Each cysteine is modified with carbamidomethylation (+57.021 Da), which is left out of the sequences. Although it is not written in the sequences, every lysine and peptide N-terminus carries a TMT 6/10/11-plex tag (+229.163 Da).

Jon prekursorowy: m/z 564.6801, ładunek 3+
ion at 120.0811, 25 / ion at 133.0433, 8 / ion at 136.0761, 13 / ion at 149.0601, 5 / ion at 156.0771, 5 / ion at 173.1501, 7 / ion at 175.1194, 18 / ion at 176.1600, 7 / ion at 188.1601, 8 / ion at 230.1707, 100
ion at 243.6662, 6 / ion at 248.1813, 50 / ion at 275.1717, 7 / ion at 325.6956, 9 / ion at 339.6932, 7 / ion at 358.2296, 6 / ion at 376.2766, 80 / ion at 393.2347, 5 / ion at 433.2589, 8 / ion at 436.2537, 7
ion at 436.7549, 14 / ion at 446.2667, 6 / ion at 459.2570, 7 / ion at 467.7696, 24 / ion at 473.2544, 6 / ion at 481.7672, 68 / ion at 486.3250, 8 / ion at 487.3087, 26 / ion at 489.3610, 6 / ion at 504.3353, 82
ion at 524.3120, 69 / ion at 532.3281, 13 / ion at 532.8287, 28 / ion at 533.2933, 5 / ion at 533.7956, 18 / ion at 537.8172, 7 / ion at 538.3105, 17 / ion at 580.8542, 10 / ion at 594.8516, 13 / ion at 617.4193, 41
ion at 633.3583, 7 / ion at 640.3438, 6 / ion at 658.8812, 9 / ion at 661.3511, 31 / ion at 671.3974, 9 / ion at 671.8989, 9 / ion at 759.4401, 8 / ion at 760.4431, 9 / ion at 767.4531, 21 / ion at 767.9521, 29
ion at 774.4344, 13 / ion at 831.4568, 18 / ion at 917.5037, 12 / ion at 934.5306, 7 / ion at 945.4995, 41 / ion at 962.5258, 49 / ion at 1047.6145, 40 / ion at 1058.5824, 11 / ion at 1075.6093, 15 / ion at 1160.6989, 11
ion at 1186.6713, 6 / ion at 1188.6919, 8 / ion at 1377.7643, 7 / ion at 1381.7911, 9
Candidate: YRELGNIIQK
Probability correct: 99%
Other candidates: none found
Mods: only the fixed ones
Error: +2.9 ppm
Labelled peaks: 230.1707 [whole tag], 504.3353 [y2], 376.2766 [y1], 481.7672 [b6^2+], 962.5258 [b6], 617.4193 [y3], 945.4995 [b6-17], 1047.6145 [a7], 661.3511 [b3-17], 487.3087 [y2-17], 831.4568 [b5-17], 538.3105 [b7^2+], 1075.6093 [b7], 136.0761 [imm. Y], 594.8516 [b8^2+], 774.4344 [b4-17], 1160.6989 [a8], 1058.5824 [b7-17], 658.8812 [b9^2+], 486.3250 [y2-18], 1188.6919 [b8], 275.1717 [b2^2+], 934.5306 [a6], 339.6932 [b3^2+], 473.2544 [b6-17^2+], 393.2347 [b1]

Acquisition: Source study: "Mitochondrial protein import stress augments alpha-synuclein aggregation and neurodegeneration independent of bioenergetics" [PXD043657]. Organism: Mus musculus. Recorded for this sample: material: spinal cord, Triton X-100 insoluble fraction; extract: 0.5% Triton X-100 insoluble fraction. Enzyme used for proteolysis: trypsin. MS instrument: Orbitrap Fusion Lumos.